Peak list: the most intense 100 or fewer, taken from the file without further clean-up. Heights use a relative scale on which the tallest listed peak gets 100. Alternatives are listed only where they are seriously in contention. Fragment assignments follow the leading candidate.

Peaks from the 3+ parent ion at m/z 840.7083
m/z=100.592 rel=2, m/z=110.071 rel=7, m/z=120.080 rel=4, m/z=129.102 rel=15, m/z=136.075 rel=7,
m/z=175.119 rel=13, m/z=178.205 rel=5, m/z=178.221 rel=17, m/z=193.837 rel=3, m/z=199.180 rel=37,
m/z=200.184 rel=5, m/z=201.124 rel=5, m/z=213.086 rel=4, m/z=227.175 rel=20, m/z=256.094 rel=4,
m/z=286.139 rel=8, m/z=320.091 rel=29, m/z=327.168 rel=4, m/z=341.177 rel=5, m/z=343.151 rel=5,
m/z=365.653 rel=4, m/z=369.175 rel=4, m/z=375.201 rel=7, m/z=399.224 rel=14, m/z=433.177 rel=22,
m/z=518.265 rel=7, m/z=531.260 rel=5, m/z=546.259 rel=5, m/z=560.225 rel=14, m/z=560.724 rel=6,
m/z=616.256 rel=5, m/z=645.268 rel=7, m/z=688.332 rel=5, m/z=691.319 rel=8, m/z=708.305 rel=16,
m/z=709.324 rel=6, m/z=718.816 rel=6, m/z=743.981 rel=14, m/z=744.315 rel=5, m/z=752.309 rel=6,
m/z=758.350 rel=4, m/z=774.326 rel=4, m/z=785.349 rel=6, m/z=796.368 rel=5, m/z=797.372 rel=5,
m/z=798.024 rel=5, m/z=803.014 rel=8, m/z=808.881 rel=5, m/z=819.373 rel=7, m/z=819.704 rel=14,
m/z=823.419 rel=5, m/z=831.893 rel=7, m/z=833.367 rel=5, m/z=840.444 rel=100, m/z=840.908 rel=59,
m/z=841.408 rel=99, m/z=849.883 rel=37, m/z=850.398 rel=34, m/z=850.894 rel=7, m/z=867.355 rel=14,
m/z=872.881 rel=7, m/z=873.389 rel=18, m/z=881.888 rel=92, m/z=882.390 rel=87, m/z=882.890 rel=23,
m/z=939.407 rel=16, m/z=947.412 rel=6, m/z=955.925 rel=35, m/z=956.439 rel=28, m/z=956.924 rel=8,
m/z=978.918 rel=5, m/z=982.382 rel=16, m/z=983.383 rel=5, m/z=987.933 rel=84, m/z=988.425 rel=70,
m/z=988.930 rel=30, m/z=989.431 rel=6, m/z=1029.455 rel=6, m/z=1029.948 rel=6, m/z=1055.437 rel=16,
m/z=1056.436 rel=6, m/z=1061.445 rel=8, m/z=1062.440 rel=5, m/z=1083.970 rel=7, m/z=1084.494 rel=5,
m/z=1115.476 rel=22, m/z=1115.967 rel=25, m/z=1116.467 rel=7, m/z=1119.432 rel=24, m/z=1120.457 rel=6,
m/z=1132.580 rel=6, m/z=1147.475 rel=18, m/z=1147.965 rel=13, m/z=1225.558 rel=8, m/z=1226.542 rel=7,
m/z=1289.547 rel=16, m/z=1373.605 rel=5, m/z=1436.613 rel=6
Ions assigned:
y1 +R	175.12
y3 +AE	375.20
y6 +TM[Oxidation]E	752.31
y7 +D	867.36
y8 +D	982.38
y9 +H	1119.43
y9++	560.23
y11 +GI	1289.55
y11++	645.27
y12 +F	1436.61
y12++	718.82
y14++ +TQ	833.37
y15++ +P	881.89
y16++ +D	939.41
y17++ +P	987.93
y18++ +M[Oxidation]	1061.45
y20++ +GD	1147.48
y21+++ +L	803.01
b2 +IL	227.18
b4 +GD	399.22
b5 +M[Oxidation]	546.26
b7 +PD	758.35
b9 +PT	956.44
b10 +Q	1084.49
y6-CH4SO	688.33
y9-CH4SO	1055.44
y11-CH4SO	1225.56
y13-NH3++	774.33
y15-CH4SO++	849.88
y15-H2O++	872.88
y15-NH3++	873.39
y17-CH4SO++	955.93
y17-H2O++	978.92
y18-CH4SO++	1029.46
y20-CH4SO++	1115.48
a2	199.18
a5	518.27
precursor-CH4SO+++	819.37
int. PD	213.09
int. LGD	286.14
int. GDM[Oxidation]	320.09
int. PTQ	327.17
int. LGDM[Oxidation]	433.18
int. PTQFG	531.26
H immonium	110.07
F immonium	120.08
a2 13C	200.18
y9++ 13C	560.72
precursor-CH4SO+++ 13C	819.70
y15-CH4SO++ 13C	850.40
y15-CH4SO++ 13C2	850.89
y15++ 13C	882.39
y15++ 13C2	882.89
y8 13C	983.38
y17++ 13C	988.43
y17++ 13C2	988.93
y17++ 13C3	989.43
y18-CH4SO++ 13C	1029.95
y9-CH4SO 13C	1056.44
y20-CH4SO++ 13C	1115.97
y20-CH4SO++ 13C2	1116.47
y20++ 13C	1147.97
y11-CH4SO 13C	1226.54
Sequences that fit:
1) ILGDM[Oxidation]PDPTQFGIHDDTM[Oxidation]EAER (prob. 99%)
Mods: oxidation on M5 and oxidation on M18
Molecular formula: C105H162N28O40S2
Theoretical neutral mass: 2519.0945 Da
Error: +3.4 ppm
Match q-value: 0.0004
Residues the ladder does not order: G3-D4, G12-I13, T17-E19, A20-E21

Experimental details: Run on Orbitrap Fusion ETD, fragmented with HCD. No biological sample was used; the peptides were synthesised.